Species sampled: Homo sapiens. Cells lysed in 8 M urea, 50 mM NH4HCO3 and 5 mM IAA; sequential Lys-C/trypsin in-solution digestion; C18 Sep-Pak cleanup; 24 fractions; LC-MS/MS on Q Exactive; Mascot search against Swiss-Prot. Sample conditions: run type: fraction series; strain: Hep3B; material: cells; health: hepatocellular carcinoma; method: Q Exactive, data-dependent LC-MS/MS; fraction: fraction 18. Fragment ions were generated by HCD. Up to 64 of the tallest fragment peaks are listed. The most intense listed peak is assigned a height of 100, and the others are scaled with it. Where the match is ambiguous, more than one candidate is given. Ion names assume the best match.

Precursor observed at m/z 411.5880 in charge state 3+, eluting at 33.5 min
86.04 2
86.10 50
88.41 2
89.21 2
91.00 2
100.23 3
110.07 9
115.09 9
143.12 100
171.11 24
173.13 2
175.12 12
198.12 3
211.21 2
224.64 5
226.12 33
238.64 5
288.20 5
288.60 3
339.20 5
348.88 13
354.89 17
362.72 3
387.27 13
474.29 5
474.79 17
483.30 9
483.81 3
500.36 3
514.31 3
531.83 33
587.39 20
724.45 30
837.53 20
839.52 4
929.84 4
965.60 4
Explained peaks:
175.12 → y1
288.20 → y2
387.27 → y3
500.36 → y4
587.39 → y5
724.45 → y6
362.72 → y6++
837.53 → y7
965.60 → y8
483.30 → y8++
531.83 → y9++
354.89 → y9+++
171.11 → b2
474.29 → y8-H2O++
474.79 → y8-NH3++
143.12 → a2
198.12 → int PQ-CO
226.12 → int PQ
339.20 → int LPQ
86.10 → imm L/I
110.07 → imm H
Sequence: GLPQLHSLVLR
Confidence in the match: 0.99
Mods: none
Formula: C56H97N17O14
Monoisotopic mass: 1231.7401 Da
Precursor mass error: +1.7 ppm
Explained intensity: 87%
Protein match: Leucine-rich repeat-containing protein 47 (LRRC47, Q8N1G4)
Protein positions: 73-83